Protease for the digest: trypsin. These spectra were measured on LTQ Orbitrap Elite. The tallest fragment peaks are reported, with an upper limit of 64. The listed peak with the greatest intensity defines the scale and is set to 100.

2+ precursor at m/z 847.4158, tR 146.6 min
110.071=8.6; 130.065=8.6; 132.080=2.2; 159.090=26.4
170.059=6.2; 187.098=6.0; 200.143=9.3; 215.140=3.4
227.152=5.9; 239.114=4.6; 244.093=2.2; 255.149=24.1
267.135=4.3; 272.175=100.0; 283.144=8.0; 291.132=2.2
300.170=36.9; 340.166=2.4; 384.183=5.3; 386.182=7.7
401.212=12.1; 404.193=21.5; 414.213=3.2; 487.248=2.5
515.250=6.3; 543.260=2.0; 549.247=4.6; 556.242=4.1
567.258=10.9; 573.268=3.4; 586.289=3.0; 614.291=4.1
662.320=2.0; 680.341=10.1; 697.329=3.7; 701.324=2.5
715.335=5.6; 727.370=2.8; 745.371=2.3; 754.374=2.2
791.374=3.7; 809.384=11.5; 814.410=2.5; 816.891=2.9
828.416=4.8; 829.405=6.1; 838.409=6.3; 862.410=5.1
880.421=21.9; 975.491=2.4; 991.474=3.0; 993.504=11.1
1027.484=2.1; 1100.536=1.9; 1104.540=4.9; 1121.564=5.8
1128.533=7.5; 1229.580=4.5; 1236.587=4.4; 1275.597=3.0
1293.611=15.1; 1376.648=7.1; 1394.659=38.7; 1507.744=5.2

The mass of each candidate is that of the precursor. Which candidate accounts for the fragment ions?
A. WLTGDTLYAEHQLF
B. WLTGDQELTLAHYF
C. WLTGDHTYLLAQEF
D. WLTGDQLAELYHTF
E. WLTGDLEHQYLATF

Best fit: D

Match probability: 0.99
Fragment matches:
y2: 267.135
y3: 404.193
y4: 567.258
y5: 680.341
y6: 809.384
y7: 880.421
y8: 993.504
y9: 1121.564
y10: 1236.587
y11: 1293.611
y12: 1394.659
y13: 1507.744
y13^2: 754.374
b2: 300.170
b5: 573.268
b6: 701.324
b7: 814.410
y3-18: 386.182
y4-18: 549.247
y6-18: 791.374
y7-18: 862.410
y8-18: 975.491
y9-17: 1104.540
y11-18: 1275.597
y12-18: 1376.648
y13-18^2: 745.371
a2: 272.175
parent-18^2: 838.409
int. LT: 215.140
int. HT: 239.114
int. DQ: 244.093
int. LYH: 414.213
int. ELYH: 543.260
immonium H: 110.071
immonium W: 159.090